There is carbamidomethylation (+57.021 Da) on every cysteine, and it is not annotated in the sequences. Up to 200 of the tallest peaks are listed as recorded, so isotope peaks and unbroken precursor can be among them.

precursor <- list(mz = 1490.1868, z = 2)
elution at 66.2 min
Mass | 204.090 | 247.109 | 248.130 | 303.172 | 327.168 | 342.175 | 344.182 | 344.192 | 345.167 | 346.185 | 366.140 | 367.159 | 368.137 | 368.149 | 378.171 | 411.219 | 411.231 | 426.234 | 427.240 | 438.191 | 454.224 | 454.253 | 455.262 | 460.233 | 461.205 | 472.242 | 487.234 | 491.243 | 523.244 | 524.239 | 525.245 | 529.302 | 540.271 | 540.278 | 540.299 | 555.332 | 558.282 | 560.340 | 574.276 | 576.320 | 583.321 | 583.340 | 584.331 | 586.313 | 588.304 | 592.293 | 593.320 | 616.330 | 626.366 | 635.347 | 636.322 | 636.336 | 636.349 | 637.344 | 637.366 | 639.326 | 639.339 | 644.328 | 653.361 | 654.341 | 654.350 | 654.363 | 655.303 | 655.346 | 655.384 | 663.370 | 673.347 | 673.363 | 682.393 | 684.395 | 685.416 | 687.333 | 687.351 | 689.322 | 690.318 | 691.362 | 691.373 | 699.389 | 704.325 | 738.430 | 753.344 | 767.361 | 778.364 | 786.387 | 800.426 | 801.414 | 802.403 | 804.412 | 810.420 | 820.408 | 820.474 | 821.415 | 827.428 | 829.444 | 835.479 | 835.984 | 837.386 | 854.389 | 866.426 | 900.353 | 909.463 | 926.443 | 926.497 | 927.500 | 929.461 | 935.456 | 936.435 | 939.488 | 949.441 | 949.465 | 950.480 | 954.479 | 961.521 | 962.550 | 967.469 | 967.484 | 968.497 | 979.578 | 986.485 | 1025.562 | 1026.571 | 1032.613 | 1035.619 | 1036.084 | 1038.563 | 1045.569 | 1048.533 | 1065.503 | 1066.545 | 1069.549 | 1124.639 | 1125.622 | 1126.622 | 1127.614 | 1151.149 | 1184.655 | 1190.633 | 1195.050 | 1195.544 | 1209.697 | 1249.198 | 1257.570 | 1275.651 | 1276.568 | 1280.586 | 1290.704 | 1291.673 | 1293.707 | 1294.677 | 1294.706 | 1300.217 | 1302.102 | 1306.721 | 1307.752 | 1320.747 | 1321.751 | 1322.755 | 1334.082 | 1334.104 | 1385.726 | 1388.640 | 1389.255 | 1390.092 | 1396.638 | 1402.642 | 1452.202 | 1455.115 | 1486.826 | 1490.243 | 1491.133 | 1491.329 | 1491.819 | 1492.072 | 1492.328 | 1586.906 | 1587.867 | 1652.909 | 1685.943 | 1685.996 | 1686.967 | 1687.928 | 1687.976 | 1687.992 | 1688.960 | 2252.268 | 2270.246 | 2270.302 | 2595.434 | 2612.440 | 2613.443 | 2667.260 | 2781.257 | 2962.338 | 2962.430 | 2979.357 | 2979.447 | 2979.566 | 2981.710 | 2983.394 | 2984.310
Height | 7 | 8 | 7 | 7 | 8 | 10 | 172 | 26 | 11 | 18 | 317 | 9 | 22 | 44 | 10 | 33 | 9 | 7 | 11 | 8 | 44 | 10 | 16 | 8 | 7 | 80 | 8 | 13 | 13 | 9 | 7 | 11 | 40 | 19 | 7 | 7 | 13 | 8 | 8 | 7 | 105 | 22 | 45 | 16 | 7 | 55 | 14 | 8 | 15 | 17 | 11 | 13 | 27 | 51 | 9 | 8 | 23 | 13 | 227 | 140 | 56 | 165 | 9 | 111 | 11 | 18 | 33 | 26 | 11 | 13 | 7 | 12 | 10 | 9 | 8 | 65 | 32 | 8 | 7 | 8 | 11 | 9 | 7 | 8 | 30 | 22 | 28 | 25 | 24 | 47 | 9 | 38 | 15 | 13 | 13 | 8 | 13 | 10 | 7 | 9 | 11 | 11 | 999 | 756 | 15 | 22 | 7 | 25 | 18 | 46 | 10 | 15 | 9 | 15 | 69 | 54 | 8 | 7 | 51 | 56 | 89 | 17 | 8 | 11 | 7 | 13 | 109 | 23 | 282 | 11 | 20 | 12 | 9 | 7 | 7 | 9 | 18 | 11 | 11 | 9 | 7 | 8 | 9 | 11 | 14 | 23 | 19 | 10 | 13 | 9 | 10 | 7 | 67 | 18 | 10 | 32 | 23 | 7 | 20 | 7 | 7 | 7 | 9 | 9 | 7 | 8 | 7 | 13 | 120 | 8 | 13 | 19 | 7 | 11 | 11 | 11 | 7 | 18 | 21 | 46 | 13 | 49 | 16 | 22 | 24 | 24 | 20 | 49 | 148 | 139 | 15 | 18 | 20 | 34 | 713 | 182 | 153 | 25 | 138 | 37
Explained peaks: 411.219 y3 +YTK; 540.271 y4 +E; 687.333 y5 +F; 800.426 y6 +L; 929.461 y7 +E; 986.485 y8 +G; 1280.586 y10 +MY; 592.293 b5; 691.362 b6 +V; 820.408 b7 +E; 967.484 b8 +F; 1066.545 b9 +V; 523.244 y4-NH3; 900.353 y14-NH3^2; 574.276 b5-H2O; 673.363 b6-H2O; 802.403 b7-H2O; 949.465 b8-H2O; 1048.533 b9-H2O; 663.370 a6; 2979.357 p; 821.415 b7+i
Call: TVIDYVEFVPYDEEMYGELFEYTK
Reliability: firm
Competing matches: none
Mods: none | Elemental formula: C140H195N25O45S | Calculated monoisotopic mass: 2978.3460 Da | Precursor error: +4.4 ppm | Bond coverage: 12 of 23 | Neutral mass: 2978.359 Da | Order not shown by the fragments: T1-Y5, P10-E14, M15-Y16, Y22-K24

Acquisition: Sample origin: Chryseobacterium nematophagum. Recorded for this sample: material: culture supernatant (secreted proteins); time: overnight culture; extract: TCA precipitation. Protein digestion was performed with trypsin. Mass spectrometer used: timsTOF HT.